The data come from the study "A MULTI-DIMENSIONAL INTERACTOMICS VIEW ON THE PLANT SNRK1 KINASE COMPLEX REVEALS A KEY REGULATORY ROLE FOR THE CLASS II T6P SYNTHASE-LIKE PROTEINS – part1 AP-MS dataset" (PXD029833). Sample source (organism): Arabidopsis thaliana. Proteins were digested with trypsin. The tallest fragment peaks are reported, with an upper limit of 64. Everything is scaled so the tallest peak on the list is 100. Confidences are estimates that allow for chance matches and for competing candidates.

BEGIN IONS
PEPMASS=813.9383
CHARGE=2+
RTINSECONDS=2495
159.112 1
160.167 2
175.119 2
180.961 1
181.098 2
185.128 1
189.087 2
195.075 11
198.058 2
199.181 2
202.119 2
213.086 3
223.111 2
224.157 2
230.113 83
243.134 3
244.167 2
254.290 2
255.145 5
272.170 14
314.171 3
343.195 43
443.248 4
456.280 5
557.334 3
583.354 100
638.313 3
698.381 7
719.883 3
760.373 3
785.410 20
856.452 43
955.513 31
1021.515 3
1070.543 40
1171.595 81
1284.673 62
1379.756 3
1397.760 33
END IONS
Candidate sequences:
1) TQILTDVASDPTLPR | confident, 99%
Chemical formula: C70H119N19O25; Calculated monoisotopic mass: 1625.8625 Da; Precursor error: -0.2 ppm; Explained intensity: 92%; Bonds covered: 11 of 14; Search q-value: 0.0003
Assignments: 175.119 y1+, 202.119 a2+, 213.086 b2-NH3+, 230.113 b2+, 255.145 y2-NH3+, 272.170 y2+, 343.195 b3+, 443.248 int(ILTD), 456.280 b4+, 557.334 b5+, 583.354 y5+, 698.381 y6+, 785.410 y7+, 856.452 y8+, 955.513 y9+, 1070.543 y10+, 1171.595 y11+, 1284.673 y12+, 1379.756 y13-H2O+, 1397.760 y13+